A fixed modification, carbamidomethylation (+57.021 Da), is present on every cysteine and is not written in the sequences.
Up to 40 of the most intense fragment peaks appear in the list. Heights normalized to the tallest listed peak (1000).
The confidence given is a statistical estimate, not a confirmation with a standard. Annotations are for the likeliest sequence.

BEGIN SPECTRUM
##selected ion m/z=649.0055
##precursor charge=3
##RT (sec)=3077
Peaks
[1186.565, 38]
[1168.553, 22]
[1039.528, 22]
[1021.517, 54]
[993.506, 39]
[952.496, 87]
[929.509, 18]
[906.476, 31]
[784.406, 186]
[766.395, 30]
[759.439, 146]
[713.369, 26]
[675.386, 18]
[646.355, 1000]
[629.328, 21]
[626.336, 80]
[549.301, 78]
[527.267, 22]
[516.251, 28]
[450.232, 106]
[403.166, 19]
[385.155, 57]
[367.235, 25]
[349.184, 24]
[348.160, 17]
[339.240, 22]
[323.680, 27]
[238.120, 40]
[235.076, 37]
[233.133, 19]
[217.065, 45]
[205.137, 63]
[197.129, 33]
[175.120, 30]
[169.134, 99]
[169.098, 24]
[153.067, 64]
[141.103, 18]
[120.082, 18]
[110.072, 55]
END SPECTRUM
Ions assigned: 175.12 y(1) | 349.18 y(3) | 450.23 y(4) | 549.30 y(5) | 646.36 y(6) | 323.68 y(6)++ | 759.44 y(7) | 906.48 y(8) | 993.51 y(9) | 367.24 b(4) | 527.27 b(5) | 626.34 b(6) | 713.37 b(7) | 784.41 b(8) | 952.50 b(10) | 1039.53 b(11) | 1186.57 b(12) | 629.33 y(6)-NH3 | 929.51 y(9)-CH4SO | 766.40 b(8)-H2O | 1021.52 b(11)-H2O | 1168.55 b(12)-H2O | 339.24 a(4) | 141.10 int. AP-CO | 169.10 int. AP | 169.13 int. PV-CO | 197.13 int. PV | 217.07 int. SM[Oxidation]-H2O | 235.08 int. SM[Oxidation] | 348.16 int. SM[Oxidation]L | 403.17 int. PASM[Oxidation] | 516.25 int. PASM[Oxidation]L
Match: LGPVCVSAPASM[Oxidation]LPVTSSR
How sure: secure
Other contenders: nothing close
PTMs: oxidation on M12; Molecular formula: C82H141N23O27S2; Calculated monoisotopic mass: 1943.9809 Da; Precursor mass error: +7.1 ppm; Cleavages seen: 13 of 18; Source protein: PR domain zinc finger protein 2 (PRDM2, Q13029); Position in protein: 714-732; Taxon: Homo sapiens; Neutral mass: 1943.995 Da; Order not fixed by the main ion series: L1-V4, P9-A10

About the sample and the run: Organism of origin: Homo sapiens. Sample details: strain: U2OS; material: cells; method: Q Exactive HF; fraction: F4. Digest: trypsin. The data were collected using HCD fragmentation.